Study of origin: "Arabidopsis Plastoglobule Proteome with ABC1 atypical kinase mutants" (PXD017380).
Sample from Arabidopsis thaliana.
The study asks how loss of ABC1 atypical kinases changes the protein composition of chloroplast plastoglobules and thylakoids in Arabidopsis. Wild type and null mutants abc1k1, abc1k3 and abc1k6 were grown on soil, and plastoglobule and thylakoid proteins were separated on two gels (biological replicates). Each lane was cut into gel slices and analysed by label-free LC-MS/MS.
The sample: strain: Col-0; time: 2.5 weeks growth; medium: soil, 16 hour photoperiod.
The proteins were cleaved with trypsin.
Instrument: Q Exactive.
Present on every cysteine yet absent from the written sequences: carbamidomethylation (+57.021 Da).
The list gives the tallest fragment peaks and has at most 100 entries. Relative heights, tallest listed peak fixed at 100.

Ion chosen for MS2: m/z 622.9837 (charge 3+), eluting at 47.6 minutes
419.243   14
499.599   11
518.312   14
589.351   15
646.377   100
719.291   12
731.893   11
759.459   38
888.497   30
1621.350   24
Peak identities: 419.243 y(3), 518.312 y(4), 589.351 y(5), 646.377 y(6), 719.291 b(8), 759.459 y(7), 888.497 y(8)
Plausible peptides:
#1 SGDASATELFELGAVMLR [good]
Mods: none | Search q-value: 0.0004